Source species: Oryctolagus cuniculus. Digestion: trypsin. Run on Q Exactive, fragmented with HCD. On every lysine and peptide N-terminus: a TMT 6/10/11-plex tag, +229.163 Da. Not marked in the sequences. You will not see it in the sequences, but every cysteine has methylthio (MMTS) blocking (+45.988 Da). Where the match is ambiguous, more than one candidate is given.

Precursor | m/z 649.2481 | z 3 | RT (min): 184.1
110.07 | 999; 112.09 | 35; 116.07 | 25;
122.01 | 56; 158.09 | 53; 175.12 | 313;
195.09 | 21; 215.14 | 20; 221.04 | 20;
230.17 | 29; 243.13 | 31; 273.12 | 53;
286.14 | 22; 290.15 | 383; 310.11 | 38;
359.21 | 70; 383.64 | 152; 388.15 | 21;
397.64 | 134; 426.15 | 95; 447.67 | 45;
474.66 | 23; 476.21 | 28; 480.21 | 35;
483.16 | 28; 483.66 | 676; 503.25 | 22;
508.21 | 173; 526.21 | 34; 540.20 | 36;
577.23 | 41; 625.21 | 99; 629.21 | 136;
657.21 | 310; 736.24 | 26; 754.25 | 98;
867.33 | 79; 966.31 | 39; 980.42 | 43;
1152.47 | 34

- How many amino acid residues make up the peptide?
  Length: 14 residues.

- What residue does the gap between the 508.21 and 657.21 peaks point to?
  Gap of 149.00 observed, consistent with residue mass 149.00 for cysteine (C) with methylthio (MMTS) blocking.

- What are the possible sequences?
  ECCHGDLLECADDR [99%]

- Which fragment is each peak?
  175.12 y1 | 290.15 y2 | 476.21 y4 | 625.21 y5 | 754.25 y6 | 867.33 y7 | 980.42 y8 | 1152.47 y10 | 359.21 b1 | 508.21 b2 | 657.21 b3 | 397.64 b4++ | 426.15 b5++ | 966.31 b6 | 483.66 b6++ | 540.20 b7++ | 158.09 y1-NH3 | 273.12 y2-NH3 | 388.15 y3-NH3 | 736.24 y6-H2O | 474.66 b6-H2O++ | 480.21 a2 | 629.21 a3 | 195.09 int(HG) | 215.14 int(LE-CO) | 221.04 int(CA) | 243.13 int(LE) | 286.14 int(GDL) | 310.11 int(HGD) | 110.07 imm H | 112.09 imm R-NH3 | 230.17 intact tag

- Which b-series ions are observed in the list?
  b1, b2, b3, b4, b5, b6 and b7.

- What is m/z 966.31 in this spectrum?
  The peak at m/z 966.31 comes from b6, that is, the first 6 residues (ECCHGD), charge 1+.

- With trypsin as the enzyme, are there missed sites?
  None.